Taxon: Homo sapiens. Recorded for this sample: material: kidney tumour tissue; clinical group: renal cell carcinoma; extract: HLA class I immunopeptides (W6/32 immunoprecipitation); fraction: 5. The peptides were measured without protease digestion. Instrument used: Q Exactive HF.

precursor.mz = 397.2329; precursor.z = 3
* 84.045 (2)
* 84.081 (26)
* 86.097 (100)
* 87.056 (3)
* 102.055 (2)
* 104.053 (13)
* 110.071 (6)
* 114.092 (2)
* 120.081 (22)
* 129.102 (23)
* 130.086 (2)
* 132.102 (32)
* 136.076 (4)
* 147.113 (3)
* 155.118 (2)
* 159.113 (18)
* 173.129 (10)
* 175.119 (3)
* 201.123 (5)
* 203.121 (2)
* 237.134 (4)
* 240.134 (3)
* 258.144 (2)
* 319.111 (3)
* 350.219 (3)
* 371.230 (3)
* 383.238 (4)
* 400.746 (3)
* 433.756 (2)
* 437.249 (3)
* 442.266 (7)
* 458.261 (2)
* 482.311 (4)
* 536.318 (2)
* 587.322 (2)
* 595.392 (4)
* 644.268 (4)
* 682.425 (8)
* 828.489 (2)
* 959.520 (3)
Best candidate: KEIKESLMVL
Reliability: very strong, 99%
Lower-ranked matches: none
Modifications: none
Matched intensity: 59%
From protein: Nesprin-2 (SYNE2, Q8WXH0)
Organism: Homo sapiens
Neutral mass: 1188.677 Da
Identified fragments:
84.045	imm(E-H2O)
84.081	imm(K-NH3)
86.097	imm(L/I)
102.055	imm(E)
104.053	imm(M)
114.092	y1-H2O
132.102	y1
173.129	int. SL-CO
201.123	int. SL
240.134	b2-H2O
258.144	b2
371.230	b3
458.261	y8-NH3 2+
828.489	b7
959.520	b8